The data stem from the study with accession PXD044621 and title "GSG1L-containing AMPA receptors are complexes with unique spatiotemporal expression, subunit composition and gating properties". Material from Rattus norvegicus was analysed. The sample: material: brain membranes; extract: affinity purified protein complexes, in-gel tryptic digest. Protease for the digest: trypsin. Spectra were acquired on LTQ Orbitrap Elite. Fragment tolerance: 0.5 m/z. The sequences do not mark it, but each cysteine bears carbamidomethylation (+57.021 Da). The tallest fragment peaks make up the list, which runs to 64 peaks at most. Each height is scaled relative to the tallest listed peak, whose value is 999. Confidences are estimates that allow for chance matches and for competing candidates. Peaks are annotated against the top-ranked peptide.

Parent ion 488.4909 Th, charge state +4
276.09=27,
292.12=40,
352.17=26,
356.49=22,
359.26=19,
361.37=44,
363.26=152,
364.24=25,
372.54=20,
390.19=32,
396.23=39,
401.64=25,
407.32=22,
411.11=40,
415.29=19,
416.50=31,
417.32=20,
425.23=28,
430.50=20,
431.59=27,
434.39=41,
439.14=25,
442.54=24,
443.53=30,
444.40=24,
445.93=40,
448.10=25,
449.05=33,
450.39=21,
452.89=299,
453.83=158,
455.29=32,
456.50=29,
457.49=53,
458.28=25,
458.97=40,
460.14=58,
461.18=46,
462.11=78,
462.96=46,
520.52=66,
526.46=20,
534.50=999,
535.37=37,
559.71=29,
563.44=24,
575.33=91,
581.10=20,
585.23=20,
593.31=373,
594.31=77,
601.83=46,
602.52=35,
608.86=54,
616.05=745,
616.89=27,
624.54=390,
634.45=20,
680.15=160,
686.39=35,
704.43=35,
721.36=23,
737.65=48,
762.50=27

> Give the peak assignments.
276.09: y2
363.26: y3
364.24: y3 13C
452.89: b7++
534.50: b8++
575.33: y5-H2O
593.31: y5
594.31: y5 13C
616.05: b9++
680.15: b10++
721.36: y6

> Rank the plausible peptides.
  RLQHQQLYYQDDSTR | 99%

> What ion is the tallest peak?
mz=534.50; ion=b8++; description=the first 8 residues (RLQHQQLY), charge 2+

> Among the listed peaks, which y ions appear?
y2, y3, y5 and y6.

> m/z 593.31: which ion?
The peak at m/z 593.31 comes from y5, that is, the last 5 residues (DDSTR), charge 1+.

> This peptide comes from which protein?
Plakophilin 4 (Pkp4, F1M2K6), residues 1063 to 1077 (other genes whose proteins hold it: 1).